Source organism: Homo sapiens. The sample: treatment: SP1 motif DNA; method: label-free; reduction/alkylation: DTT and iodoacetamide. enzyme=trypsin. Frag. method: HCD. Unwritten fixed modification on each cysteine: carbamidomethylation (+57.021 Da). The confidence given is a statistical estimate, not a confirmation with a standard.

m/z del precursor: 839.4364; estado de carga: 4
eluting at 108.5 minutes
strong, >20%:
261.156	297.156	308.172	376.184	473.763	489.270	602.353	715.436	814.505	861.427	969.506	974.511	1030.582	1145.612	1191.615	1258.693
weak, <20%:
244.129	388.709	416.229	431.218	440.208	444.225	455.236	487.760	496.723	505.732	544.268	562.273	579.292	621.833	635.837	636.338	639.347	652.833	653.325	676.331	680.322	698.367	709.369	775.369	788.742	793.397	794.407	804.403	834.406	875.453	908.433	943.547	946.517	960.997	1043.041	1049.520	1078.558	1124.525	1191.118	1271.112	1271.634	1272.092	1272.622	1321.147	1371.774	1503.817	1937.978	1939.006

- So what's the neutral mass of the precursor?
  M = (m/z − 1.00728) × 4 = 3353.716 Da.

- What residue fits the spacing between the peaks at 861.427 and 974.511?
  A difference of 113.084 is observed; it matches leucine or isoleucine (L/I), residue mass 113.084.

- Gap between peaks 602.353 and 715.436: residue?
  The two peaks differ by 113.083; this matches leucine or isoleucine (L/I), residue mass 113.084.

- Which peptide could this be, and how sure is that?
  VAHFKDYIPQAFPGGHSMILDSEVLLIDNK - 0.99

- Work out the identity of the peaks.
  y2 +NK (261.156), y3 +D (376.184), y4 +I (489.270), y5 +L (602.353), y6 +L (715.436), y7 +V (814.505), y8 +E (943.547), y9 +S (1030.582), y10 +D (1145.612), y11 +L (1258.693), y12 +I (1371.774), y18++ (969.506), y19++ +F (1043.041), y20++ +A (1078.558), y22++ +PQ (1191.118), y22+++ (794.407), b3 +VAH (308.172), b4 +F (455.236), b6 +KD (698.367), b7 +Y (861.427), b7++ (431.218), b8 +I (974.511), b8++ (487.760), b11++ +PQA (635.837), b12++ +F (709.369), b23++ (1271.112), y2-NH3 (244.129), y18-NH3++ (960.997), a8 (946.517), int. PQA (297.156), int. PQAF (444.225), b11++ M+1 (636.338), y22++ M+1 (1191.615)

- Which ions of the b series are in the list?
  b3, b4, b6, b7, b8, b11, b12 and b23.

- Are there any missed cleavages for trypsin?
  1; cleavage was missed after K5.